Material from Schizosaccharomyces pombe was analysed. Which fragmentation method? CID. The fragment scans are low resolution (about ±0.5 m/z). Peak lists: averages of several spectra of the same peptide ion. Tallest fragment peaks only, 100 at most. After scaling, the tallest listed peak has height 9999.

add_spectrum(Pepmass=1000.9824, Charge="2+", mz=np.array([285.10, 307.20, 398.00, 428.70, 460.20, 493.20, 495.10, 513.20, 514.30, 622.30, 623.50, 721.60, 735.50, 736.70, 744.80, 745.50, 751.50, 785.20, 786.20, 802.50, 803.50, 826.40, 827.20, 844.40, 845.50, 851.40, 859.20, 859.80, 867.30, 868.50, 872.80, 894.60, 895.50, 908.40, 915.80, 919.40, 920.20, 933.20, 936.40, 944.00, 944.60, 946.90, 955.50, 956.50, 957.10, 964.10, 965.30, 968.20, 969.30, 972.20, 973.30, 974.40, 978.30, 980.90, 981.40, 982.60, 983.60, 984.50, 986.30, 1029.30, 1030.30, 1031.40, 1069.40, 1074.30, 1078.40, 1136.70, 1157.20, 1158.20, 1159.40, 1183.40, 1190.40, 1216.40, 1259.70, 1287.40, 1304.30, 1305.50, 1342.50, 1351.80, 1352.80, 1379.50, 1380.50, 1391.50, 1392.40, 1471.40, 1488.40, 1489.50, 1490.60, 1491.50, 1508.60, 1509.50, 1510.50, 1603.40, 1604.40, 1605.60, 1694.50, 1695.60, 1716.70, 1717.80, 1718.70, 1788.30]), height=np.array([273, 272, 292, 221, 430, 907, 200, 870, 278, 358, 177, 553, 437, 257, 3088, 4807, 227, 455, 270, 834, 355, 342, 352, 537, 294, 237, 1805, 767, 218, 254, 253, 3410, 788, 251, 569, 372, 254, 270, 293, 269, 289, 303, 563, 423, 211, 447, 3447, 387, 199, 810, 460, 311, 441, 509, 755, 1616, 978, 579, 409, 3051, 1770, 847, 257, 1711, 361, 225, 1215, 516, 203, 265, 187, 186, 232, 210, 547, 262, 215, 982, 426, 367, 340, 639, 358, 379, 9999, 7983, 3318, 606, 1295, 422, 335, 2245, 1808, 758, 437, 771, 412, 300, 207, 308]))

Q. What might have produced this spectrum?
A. NVAIDPSFKPFYEWC[Carbamidomethyl]K (firm, 99%)

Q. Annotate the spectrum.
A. 493.20 -> y3 +WC[Carbamidomethyl]K; 785.20 -> y5 +YE; 1029.30 -> y7 +PF; 1157.20 -> y8 +K; 1304.30 -> y9 +F; 1391.50 -> y10 +S; 1488.40 -> y11 +P; 744.80 -> y11(2+); 1603.40 -> y12 +D; 802.50 -> y12(2+); 1716.70 -> y13 +I; 859.20 -> y13(2+); 894.60 -> y14(2+) +A; 285.10 -> b3 +NVA; 398.00 -> b4 +I; 513.20 -> b5 +D; 844.40 -> b8 +PSF; 972.20 -> b9 +K; 1069.40 -> b10 +P; 1216.40 -> b11 +F; 1379.50 -> b12 +Y; 1508.60 -> b13 +E; 1694.50 -> b14 +W; 1287.40 -> y9-NH3; 1471.40 -> y11-NH3; 495.10 -> b5-H2O; 827.20 -> b8-NH3; 514.30 -> b5 13C; 786.20 -> y5 13C; 845.50 -> b8 13C; 973.30 -> b9 13C; 1030.30 -> y7 13C; 1158.20 -> y8 13C; 1305.50 -> y9 13C; 1380.50 -> b12 13C; 1392.40 -> y10 13C; 1489.50 -> y11 13C; 1509.50 -> b13 13C; 1604.40 -> y12 13C; 1717.80 -> y13 13C

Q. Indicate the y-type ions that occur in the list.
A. y3, y5, y7, y8, y9, y10, y11, y12, y13 and y14.

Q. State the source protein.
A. Pdp3-interacting factor 1 (ptf1, Q9P6N2), residues 76 to 91.

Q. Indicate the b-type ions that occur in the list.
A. b3, b4, b5, b8, b9, b10, b11, b12, b13 and b14.